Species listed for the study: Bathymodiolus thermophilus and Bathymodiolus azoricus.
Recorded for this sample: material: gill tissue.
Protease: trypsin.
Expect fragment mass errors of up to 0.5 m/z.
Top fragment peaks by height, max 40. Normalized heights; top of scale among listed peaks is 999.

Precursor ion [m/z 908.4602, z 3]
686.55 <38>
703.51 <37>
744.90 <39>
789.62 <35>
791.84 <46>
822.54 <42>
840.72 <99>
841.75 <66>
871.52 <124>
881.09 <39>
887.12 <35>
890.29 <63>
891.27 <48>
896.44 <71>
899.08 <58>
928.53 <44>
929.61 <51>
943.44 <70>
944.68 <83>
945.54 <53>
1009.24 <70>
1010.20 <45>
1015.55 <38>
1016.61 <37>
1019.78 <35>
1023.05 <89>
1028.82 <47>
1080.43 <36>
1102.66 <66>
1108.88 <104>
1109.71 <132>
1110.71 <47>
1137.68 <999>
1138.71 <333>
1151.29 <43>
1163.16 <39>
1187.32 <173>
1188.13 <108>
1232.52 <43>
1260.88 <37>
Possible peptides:
1) FIYYVGPVDAVDDEVIGPAGPTTATR | 60%
Measured neutral mass: 2722.359 Da
Fragment assignments: y9 at 871.52, b7 at 840.72, b7 isotope at 841.75, y10 at 928.53, b7-H2O at 822.54, y7 at 703.51, y21++ at 1019.78